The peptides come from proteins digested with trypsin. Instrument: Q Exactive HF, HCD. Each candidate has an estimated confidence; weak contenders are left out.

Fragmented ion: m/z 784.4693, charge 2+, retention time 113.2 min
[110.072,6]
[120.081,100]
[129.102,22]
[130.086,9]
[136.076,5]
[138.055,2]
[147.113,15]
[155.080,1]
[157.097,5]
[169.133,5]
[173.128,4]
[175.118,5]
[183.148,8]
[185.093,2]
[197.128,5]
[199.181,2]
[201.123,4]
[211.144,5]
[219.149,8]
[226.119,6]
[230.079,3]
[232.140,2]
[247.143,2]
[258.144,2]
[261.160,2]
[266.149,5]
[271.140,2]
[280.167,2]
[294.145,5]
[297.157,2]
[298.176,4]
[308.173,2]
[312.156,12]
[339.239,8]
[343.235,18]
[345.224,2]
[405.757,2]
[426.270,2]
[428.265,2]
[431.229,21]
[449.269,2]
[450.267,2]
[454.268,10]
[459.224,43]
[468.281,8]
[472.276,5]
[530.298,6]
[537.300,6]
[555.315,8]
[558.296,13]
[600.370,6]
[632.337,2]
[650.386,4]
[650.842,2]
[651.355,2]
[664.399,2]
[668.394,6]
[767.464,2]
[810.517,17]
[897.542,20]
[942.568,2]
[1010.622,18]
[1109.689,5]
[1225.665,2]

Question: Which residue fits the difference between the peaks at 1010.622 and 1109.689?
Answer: With a residue mass of 99.068, valine (V) matches the gap of 99.067.

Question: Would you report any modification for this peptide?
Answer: Yes. Modification entry: cyclisation to pyroglutamate on the N-terminus.

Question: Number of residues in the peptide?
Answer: 14 residues.

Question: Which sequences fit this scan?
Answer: (-17.03)-QSLFVLSPIKEPVK
Chance of being right: 0.99

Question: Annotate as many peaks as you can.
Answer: imm. F (120.081); y(1)-H2O (129.102); y(1)-NH3 (130.086); y(1) (147.113); int(SP-CO) (157.097); int(PV-CO) (169.133); int(SL-CO) (173.128); int(PI-CO) (183.148); int(SP) (185.093); int(PV) (197.128); int(SL) (201.123); int(PI) (211.144); int(FV-CO) (219.149); int(FV) (247.143); int(KE) (258.144); int(LF) (261.160); int(LSP-H2O) (280.167); b(3)-H2O (294.145); int(LSP) (298.176); b(3) (312.156); int(PIK) (339.239); y(3) (343.235); y(7)^2 (405.757); int(SPIK) (426.270); a(4) (431.229); y(8)^2 (449.269); y(4)-H2O (454.268); b(4) (459.224); int(PIKE) (468.281); y(4) (472.276); a(5) (530.298); b(5) (558.296); y(5) (600.370); int(PIKEPV) (664.399); y(7) (810.517); y(8) (897.542); y(9) (1010.622); y(10) (1109.689)

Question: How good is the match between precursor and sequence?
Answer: From the calculated m/z, 784.4583, an error of +14.0 ppm follows.